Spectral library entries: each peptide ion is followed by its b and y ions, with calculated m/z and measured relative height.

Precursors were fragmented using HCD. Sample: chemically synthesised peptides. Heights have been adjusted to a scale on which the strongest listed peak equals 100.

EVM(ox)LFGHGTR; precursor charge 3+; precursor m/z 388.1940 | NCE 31
175.119(23) y1
229.118(4) b2
235.627(61) y4^2
264.138(52) y5^2
276.167(8) y2
333.188(100) y3
337.672(64) y6^2
376.154(1) b3
394.214(18) y7^2
467.732(8) y8^2
470.247(26) y4
527.268(96) y5
674.337(70) y6
787.421(10) y7

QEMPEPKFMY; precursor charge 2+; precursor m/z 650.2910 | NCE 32
182.081(92) y1
258.108(84) b2
313.122(17) y2
389.149(25) b3
456.220(19) y7^2
460.190(9) y3
685.338(100) y5
814.380(9) y6
911.433(47) y7
1042.474(18) y8

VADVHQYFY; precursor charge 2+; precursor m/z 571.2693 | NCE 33
171.113(33) b2
182.081(100) y1
286.140(14) b3
325.666(10) b6^2
329.150(34) y2
385.208(2) b4
407.198(3) b7^2
522.267(29) b5
620.271(3) y4
650.326(78) b6
757.330(11) y5
813.389(77) b7
856.399(5) y6
960.457(18) b8
971.426(12) y7
1042.463(11) y8

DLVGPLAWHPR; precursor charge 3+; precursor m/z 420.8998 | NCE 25
175.119(4) y1
205.119(4) y3^2
229.118(85) b2
272.172(47) y2
328.187(5) b3
333.677(5) y5^2
390.219(6) y6^2
409.231(44) y3
438.746(93) y7^2
467.256(100) y8^2
516.791(49) y9^2
595.310(79) y4
666.347(84) y5
779.431(27) y6
876.484(6) y7

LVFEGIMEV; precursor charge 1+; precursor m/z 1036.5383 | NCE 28
213.160(28) b2
360.228(16) b3
378.169(25) y3
489.271(19) b4
546.292(100) b5
659.376(76) b6
677.317(34) y6
790.417(29) b7
824.386(12) y7
919.459(21) b8

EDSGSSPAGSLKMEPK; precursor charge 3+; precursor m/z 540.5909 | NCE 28
147.113(26) y1
187.108(4) y3^2
244.166(31) y2
245.077(10) b2
373.208(5) y3
445.244(5) y8^2
480.763(4) y9^2
504.249(4) y4
529.289(100) y10^2
572.805(54) y11^2
616.321(42) y12^2
624.282(7) b13^2
644.832(51) y13^2
688.348(42) y14^2
889.481(6) y8
1057.571(6) y10

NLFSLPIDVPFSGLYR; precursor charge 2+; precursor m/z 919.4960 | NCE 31
175.119(5) y1
228.134(42) b2
338.182(2) y2
375.203(28) b3
451.266(1) y3
462.235(11) b4
508.288(3) y4
575.319(2) b5
595.320(2) y5
632.340(3) y11^2
688.882(1) y12^2
742.388(2) y6
839.441(36) y7
938.509(35) y8
1053.536(10) y9
1166.620(3) y10
1263.673(100) y11
1376.757(6) y12
1463.789(10) y13
1610.858(3) y14

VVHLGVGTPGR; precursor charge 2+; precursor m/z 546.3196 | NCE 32
175.119(2) y1
199.144(2) b2
329.193(6) y3
336.203(60) b3
430.241(3) y4
447.251(91) y9^2
449.287(11) b4
487.262(20) y5
496.785(8) y10^2
506.309(8) b5
586.331(10) y6
605.377(5) b6
643.352(100) y7
662.398(1) b7
756.436(57) y8
763.446(1) b8
893.495(15) y9